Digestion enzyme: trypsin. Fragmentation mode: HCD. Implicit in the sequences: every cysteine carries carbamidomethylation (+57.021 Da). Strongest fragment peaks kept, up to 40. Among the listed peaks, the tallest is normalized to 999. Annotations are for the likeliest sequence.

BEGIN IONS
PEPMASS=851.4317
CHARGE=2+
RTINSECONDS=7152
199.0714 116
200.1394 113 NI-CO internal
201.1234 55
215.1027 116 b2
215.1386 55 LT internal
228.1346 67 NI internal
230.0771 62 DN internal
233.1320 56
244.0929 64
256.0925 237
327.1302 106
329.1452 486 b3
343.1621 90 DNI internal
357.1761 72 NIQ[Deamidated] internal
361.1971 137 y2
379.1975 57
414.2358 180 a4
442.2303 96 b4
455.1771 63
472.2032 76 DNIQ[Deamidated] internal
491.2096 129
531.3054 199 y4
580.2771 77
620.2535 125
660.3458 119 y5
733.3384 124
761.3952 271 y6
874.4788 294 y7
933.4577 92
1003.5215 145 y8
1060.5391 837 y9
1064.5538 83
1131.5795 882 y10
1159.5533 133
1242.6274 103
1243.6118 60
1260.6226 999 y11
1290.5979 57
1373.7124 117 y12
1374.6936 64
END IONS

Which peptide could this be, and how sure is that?
VDNIQ[Deamidated]AGELTEGIWR, probability 0.99

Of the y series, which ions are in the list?
y2, y4, y5, y6, y7, y8, y9, y10, y11 and y12.

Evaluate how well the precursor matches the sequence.
Calculated m/z 851.4258 implies an error of +7.0 ppm.

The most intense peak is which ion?
mz=1260.6226; ion=y11; description=the last 11 residues (QAGELTEGIWR), charge 1+